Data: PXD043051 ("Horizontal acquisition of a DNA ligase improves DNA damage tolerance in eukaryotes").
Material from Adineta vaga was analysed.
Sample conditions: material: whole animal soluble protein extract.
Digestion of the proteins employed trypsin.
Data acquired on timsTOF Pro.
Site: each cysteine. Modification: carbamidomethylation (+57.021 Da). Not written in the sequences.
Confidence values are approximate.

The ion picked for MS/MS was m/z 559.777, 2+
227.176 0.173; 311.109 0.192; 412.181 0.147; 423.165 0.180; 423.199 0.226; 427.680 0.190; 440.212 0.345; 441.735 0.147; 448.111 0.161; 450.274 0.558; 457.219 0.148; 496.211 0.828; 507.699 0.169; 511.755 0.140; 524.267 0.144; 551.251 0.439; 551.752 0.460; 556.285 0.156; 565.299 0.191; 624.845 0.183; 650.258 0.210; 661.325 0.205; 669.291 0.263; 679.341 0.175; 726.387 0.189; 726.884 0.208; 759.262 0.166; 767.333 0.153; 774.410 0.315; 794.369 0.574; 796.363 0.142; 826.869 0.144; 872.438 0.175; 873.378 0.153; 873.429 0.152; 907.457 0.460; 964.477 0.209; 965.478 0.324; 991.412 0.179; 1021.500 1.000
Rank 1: PGGIDNDFGVK, 0.99
Intensity explained: 39%
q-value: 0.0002
Precursor neutral mass: 1117.539 Da
Stretches of unproven order: F8-G9, V10-K11
Assignments: 440.212 = b5, 450.274 = y4, 565.299 = y5, 661.325 = y6-H2O, 669.291 = b7, 679.341 = y6, 794.369 = y7, 873.378 = b9, 907.457 = y8, 964.477 = y9, 1021.500 = y10